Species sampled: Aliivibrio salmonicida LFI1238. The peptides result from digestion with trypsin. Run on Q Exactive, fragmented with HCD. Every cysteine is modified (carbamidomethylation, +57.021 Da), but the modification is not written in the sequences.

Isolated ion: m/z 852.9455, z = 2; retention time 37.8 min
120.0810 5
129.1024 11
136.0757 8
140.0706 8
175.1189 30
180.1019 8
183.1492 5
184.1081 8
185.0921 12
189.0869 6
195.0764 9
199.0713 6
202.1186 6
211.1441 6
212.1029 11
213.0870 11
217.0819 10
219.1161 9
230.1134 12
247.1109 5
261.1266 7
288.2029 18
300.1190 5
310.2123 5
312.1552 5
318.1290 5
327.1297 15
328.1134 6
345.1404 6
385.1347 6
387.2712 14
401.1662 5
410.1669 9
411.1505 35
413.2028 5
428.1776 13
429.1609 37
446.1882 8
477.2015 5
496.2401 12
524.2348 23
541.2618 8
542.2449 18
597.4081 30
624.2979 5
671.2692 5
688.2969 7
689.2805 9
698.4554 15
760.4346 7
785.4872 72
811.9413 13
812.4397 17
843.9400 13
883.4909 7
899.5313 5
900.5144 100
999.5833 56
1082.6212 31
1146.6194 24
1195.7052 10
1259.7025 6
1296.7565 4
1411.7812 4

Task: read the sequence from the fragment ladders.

The precursor at m/z 852.9455, charge 2+, has a neutral mass of 1703.876 Da.

y ladder (C-terminus first), start = water + proton (19.018):
y1 175.1189: +156.1011 = R
y2 288.2029: +113.0840 = L/I
y3 387.2712: +99.0683 = V
y5 597.4081: +210.1369 = tentatively L/I + P, order unknown
y6 698.4554: +101.0473 = T
y7 785.4872: +87.0318 = S
y8 900.5144: +115.0272 = possibly D
y9 999.5833: +99.0689 = V
y10 1146.6194: +147.0361 = M(+15.99)
y11 1259.7025: +113.0831 = L/I
Intact peptide (MH+) less the final y ion: 445.18 = unidentified residues

b series from the N-terminal end, starting value H+ (1.007):
b2 230.1134: +229.1061 = tentatively Q + T, order unknown
b3 345.1404: +115.0270 = D
b4 446.1882: +101.0478 = T

Together the steps give [229.1061]DTLM[Oxidation]V[115.0272]ST[210.1369]VLR, with each open stretch written as its mass. Read L as L or I.

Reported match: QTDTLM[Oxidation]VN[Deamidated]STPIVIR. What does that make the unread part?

- QT: calculated 229.106, observed 229.1061
- N[Deamidated]: calculated 115.027, observed 115.0272
- PI: calculated 210.137, observed 210.1369
Whole peptide: calculated 1703.876 Da, measured 1703.876.

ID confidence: almost certain, 99%
Explained peaks:
- y8, 900.5144
- y7, 785.4872
- y9, 999.5833
- b4-NH3, 429.1609
- y10-CH4SO, 1082.6212
- y5, 597.4081
- y1, 175.1189
- y10, 1146.6194
- y2, 288.2029
- b5-NH3, 542.2449
- y6, 698.4554
- b3-H2O, 327.1297
- y3, 387.2712
- precursor-H2O++, 843.9400
- b4-H2O, 428.1776
- b2, 230.1134
- b2-H2O, 212.1029
- b2-NH3, 213.0870
- internal TD, 217.0819
- y11-CH4SO, 1195.7052
- internal M[Oxidation]V-CO, 219.1161
- b6-NH3, 689.2805
- b5-H2O, 541.2618
- b4, 446.1882
- b6-H2O, 688.2969
- internal LM[Oxidation], 261.1266
- y8-NH3, 883.4909
- a2, 202.1186
- internal ST, 189.0869
- internal PI, 211.1441
- y11, 1259.7025
- b3-NH3, 328.1134
- internal TD-H2O, 199.0713
- b3, 345.1404
- internal TDT-H2O, 300.1190
- internal N[Deamidated]STP, 401.1662
- internal DTLM[Oxidation], 477.2015
- internal PIV, 310.2123
- internal PI-CO, 183.1492
- internal TDT, 318.1290
- internal M[Oxidation]V, 247.1109
- y12-CH4SO, 1296.7565
- y13-CH4SO, 1411.7812